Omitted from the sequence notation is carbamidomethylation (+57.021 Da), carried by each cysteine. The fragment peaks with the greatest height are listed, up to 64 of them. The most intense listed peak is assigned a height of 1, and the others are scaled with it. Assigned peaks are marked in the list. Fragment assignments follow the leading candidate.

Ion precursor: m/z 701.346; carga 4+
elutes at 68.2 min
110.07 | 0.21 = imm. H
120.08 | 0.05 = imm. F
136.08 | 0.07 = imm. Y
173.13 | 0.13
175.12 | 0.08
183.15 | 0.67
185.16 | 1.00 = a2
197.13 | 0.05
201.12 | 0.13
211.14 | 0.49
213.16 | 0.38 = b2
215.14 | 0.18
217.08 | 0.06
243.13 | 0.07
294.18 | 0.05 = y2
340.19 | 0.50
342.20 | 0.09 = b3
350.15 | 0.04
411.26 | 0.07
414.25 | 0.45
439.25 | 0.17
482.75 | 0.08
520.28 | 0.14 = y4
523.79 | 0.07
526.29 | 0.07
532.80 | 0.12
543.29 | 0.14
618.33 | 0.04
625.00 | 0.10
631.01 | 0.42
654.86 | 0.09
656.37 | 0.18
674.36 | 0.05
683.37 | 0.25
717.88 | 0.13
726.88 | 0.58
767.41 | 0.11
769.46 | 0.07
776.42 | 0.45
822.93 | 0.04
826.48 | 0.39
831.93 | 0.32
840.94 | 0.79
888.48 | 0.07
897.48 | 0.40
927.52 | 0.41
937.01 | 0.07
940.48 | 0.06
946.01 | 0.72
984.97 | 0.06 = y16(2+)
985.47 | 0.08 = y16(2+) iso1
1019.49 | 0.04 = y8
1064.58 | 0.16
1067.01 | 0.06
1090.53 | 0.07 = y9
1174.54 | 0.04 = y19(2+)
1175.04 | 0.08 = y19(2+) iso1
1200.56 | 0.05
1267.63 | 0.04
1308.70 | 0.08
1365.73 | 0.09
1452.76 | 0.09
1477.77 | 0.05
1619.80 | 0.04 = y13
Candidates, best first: {"LVEISEYPDHPWFVASQFHPEFK": 0.90}
Mods: none | Elemental formula: C135H184N30O36 | Theoretical neutral mass: 2801.3490 Da | Explained intensity: 19% | Bonds covered: 9 of 22 | Taxon: Dehalobacter restrictus | Order not fixed by the main ion series: L1-V2, S5-Y7, P8-H10, P11-V14, S16-H19, P20-E21, F22-K23
Apparently also in the isolation window: VIPLEVSGPFHTGLLEPAAR (3+), giving y1 175.12, y4 414.25, y5 543.29, y6 656.37, y7 769.46, y8 826.48, y9 927.52, y10 1064.58, y12 1308.70, y13 1365.73, y14 1452.76

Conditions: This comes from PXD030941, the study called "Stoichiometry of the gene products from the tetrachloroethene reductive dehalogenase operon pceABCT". Organism: Dehalobacter restrictus. Digestion: trypsin. Instrument used: Orbitrap Exploris 480. Fragmentation used: HCD.